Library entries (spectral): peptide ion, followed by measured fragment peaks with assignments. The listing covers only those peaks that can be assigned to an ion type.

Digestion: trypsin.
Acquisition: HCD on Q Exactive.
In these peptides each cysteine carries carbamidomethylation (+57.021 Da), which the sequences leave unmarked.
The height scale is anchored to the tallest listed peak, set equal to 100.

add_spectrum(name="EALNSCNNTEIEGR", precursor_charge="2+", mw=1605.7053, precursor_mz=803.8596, m_z=[102.056, 173.092, 175.119, 183.077, 200.140, 201.087, 202.082, 228.135, 232.141, 296.161, 314.171, 315.167, 361.183, 410.204, 428.215, 474.268, 497.237, 498.223, 515.245, 603.310, 638.769, 695.303, 704.362, 795.347, 801.372, 818.401, 915.420, 932.445, 1092.480, 1162.477, 1179.505, 1293.540], rel_int=[5, 33, 9, 18, 6, 100, 16, 31, 73, 20, 21, 7, 82, 8, 8, 55, 18, 6, 7, 42, 11, 8, 44, 6, 9, 43, 11, 71, 8, 13, 11, 5], label=["a1", "a2", "y1", "b2-H2O", "LN-CO internal", "b2", "NS internal", "LN internal", "y2", "b3-H2O", "b3", "LNS internal", "y3", "b4-H2O", "b4", "y4", "b5-H2O", "b5-NH3", "b5", "y5", "y11-NH3^2", "y12-NH3^2", "y6", "precursor-NH3^2", "y7-NH3", "y7", "y8-NH3", "y8", "y9", "y10-NH3", "y10", "y11"])
Estimated probability: 99%

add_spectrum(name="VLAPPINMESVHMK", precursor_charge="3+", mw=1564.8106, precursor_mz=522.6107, m_z=[102.056, 104.053, 110.072, 129.103, 130.087, 141.103, 147.113, 169.097, 183.149, 185.165, 211.144, 213.160, 266.151, 269.107, 278.154, 284.197, 308.198, 325.189, 381.249, 415.212, 422.240, 478.306, 514.286, 553.280, 593.291, 601.312, 632.814, 633.312, 641.819, 677.338, 682.323, 705.430, 712.344, 861.395, 958.413, 975.438, 1088.524, 1185.578], rel_int=[6, 11, 24, 6, 3, 36, 7, 24, 13, 86, 5, 61, 6, 6, 14, 8, 8, 3, 3, 16, 7, 5, 4, 3, 17, 15, 5, 8, 100, 2, 5, 2, 2, 12, 3, 22, 9, 45], label=["immonium E", "immonium M", "immonium H", "y1-H2O", "y1-NH3", "AP-CO internal", "y1", "AP internal", "PI-CO internal", "a2", "PI internal", "b2", "APP internal", "HM internal", "y2", "b3", "PPI internal", "PIN internal", "b4", "y3", "PPIN internal", "b5", "y4", "PPINM internal", "y10^2", "y5", "y11-H2O^2", "y11-NH3^2", "y11^2", "y12^2", "PPINME internal", "b7", "y6-H2O", "y7", "y8-NH3", "y8", "y9", "y10"])
Estimated probability: 99%

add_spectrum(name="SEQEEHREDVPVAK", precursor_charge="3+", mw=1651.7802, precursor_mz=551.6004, m_z=[101.072, 102.055, 129.103, 130.087, 147.113, 169.134, 171.113, 189.087, 197.129, 200.140, 201.124, 217.082, 218.150, 268.166, 414.272, 457.255, 513.340, 525.789, 545.931, 570.733, 590.310, 620.267, 654.832, 668.793, 709.858, 710.349, 718.860, 1239.526], rel_int=[32, 11, 57, 41, 65, 15, 14, 100, 12, 13, 17, 45, 65, 11, 35, 9, 18, 24, 10, 39, 19, 41, 48, 26, 19, 54, 80, 12], label=["immonium Q", "immonium E", "y1-H2O", "y1-NH3", "y1", "VP-CO internal", "VA internal", "a2", "VP internal", "y2-H2O", "y2-NH3", "b2", "y2", "PVA internal", "y4", "y8^2", "y5", "y9^2", "precursor-NH3^3", "b9^2", "y10^2", "b10^2", "y11^2", "b11^2", "y12-H2O^2", "y12-NH3^2", "y12^2", "b10"])
Estimated probability: 99%

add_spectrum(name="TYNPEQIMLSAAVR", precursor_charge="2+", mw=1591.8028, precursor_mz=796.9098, m_z=[101.071, 136.076, 175.119, 237.124, 265.118, 355.163, 379.161, 503.295, 607.832, 616.381, 747.422, 860.504, 988.563, 1117.604, 1214.659, 1328.704], rel_int=[17, 37, 29, 68, 35, 29, 13, 26, 33, 22, 57, 46, 38, 16, 100, 17], label=["immonium Q", "immonium Y", "y1", "a2", "b2", "PEQ internal", "b3", "y5", "y11^2", "y6", "y7", "y8", "y9", "y10", "y11", "y12"])
Estimated probability: 99%

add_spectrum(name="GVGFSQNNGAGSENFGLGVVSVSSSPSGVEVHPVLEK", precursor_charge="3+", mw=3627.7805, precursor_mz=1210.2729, m_z=[120.081, 129.103, 147.113, 157.097, 214.119, 389.241, 585.359, 645.859, 689.371, 722.422, 776.400, 787.347, 804.366, 821.491, 869.457, 915.398, 918.996, 932.423, 950.520, 989.460, 1106.618, 1290.708, 1377.745, 1464.783, 1527.267, 1551.807, 1619.698, 1650.869, 1737.909, 1792.808, 1836.961], rel_int=[18, 17, 6, 7, 7, 7, 67, 34, 19, 28, 17, 8, 6, 8, 15, 14, 13, 7, 16, 6, 8, 100, 27, 33, 6, 63, 6, 7, 39, 6, 20], label=["immonium F", "a2", "y1", "b2", "b3", "y3", "y5", "y12^2", "y13^2", "y6", "y15^2", "b8-NH3", "b8", "y7", "y17^2", "b10-NH3", "y18^2", "b10", "y8", "b11", "y10", "y12", "y13", "y14", "y31^2", "y15", "b17-NH3", "y16", "y17", "b19", "y18"])
Estimated probability: 99%